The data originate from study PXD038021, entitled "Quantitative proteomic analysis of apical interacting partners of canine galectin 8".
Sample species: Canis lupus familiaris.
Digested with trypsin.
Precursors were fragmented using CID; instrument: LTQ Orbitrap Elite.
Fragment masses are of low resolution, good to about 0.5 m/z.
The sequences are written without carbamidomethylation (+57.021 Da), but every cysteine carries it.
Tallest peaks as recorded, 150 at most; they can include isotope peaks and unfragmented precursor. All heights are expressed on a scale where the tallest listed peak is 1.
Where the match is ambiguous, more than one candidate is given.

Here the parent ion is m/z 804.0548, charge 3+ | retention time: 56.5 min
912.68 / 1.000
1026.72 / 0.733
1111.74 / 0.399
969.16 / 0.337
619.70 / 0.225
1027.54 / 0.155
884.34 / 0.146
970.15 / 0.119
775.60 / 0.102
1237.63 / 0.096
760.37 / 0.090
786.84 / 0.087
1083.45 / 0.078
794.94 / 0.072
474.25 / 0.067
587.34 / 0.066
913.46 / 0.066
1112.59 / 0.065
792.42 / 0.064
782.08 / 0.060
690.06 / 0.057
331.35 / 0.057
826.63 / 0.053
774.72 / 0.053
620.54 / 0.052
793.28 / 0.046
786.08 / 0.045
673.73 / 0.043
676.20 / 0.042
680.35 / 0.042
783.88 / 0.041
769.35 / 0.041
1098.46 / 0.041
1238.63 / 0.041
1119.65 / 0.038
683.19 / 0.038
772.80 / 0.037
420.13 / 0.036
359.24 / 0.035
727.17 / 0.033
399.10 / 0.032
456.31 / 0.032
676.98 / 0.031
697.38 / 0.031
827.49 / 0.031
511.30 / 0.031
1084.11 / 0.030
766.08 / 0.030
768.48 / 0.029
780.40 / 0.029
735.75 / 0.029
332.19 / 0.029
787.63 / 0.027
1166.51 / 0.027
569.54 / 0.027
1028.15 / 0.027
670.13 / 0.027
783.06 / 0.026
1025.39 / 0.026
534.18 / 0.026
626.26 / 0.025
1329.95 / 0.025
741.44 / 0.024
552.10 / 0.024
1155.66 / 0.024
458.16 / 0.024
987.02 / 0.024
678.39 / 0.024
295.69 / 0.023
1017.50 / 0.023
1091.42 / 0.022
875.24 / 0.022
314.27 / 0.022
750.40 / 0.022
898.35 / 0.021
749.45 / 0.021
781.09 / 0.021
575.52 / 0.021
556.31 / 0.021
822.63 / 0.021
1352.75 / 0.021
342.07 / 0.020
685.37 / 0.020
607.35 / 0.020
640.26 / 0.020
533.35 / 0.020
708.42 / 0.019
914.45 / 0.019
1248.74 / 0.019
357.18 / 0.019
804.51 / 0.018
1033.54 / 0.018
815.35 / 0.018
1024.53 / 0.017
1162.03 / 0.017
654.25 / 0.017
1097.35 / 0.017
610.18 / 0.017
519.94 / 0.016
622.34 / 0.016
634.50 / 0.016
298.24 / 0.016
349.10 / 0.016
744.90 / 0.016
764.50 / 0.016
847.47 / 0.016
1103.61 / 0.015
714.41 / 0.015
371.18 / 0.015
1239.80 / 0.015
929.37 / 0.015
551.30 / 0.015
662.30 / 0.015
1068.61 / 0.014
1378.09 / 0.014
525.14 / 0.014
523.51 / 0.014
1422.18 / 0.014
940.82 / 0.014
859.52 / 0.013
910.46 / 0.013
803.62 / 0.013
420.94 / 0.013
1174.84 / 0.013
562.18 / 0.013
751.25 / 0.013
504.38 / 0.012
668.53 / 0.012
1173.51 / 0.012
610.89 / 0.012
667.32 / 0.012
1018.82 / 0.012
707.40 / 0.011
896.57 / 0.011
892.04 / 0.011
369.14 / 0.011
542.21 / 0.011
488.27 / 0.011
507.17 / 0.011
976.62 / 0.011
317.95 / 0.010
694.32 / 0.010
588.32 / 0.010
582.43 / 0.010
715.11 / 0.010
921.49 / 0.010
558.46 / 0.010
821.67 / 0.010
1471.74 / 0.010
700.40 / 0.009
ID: STGIDIGDSLTIPDEFTEDEKK [confident]
Monoisotopic mass: 2409.1435 Da | Mass error: -0.4 ppm | Bond coverage: 9 of 21 | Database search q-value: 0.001 | Stretches of unproven order: S1-T2, G3-I4, S9-I12, P13-D14, E15-F16, T17-K22
What each peak is: b4+ (359.24), b5+ (474.25), y10++ (619.70), y6+ (749.45), y14++ (826.63), y15++ (884.34), y16++ (912.68), y17++ (969.16), y8+ (1025.39), y18++ (1026.72), y20++ (1111.74), y10+ (1237.63), y10+ 13C (1238.63)